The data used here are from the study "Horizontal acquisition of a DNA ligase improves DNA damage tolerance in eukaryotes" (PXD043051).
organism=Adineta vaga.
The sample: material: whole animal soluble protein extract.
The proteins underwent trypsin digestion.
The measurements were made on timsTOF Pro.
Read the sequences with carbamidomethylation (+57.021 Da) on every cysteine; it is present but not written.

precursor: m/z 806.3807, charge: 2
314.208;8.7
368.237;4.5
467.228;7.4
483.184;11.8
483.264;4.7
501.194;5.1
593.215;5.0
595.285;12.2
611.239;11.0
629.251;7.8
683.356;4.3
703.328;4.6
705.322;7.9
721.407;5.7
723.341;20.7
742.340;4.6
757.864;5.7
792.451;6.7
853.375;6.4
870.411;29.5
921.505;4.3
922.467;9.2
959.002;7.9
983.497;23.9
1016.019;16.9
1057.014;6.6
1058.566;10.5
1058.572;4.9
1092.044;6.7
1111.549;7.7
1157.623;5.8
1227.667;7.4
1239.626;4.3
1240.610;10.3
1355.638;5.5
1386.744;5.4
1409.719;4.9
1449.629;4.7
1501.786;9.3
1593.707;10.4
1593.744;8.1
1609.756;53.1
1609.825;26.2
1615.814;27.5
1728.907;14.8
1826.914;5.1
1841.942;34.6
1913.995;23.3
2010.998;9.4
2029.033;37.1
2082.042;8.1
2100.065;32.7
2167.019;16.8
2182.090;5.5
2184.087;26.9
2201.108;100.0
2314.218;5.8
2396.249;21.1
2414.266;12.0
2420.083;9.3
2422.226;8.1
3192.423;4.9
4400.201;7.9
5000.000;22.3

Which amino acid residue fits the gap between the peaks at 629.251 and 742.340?
The match is leucine or isoleucine (L/I): gap 113.089, residue mass 113.084.

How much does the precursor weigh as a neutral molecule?
1610.747 Da, where the mass equals 2 times (m/z − 1.00728).

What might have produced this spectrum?
EQNEQLFQQYER
Confidence in the match: secure, 99%

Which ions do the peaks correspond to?
- y3, 467.23
- b4-H2O, 483.18
- b4, 501.19
- y4, 595.29
- b5-H2O, 611.24
- b5, 629.25
- y5-H2O, 705.32
- y5, 723.34
- b6, 742.34
- y6-NH3, 853.38
- y6, 870.41
- y7, 983.50
- y8, 1111.55
- y9, 1240.61

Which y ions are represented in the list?
y3, y4, y5, y6, y7, y8 and y9.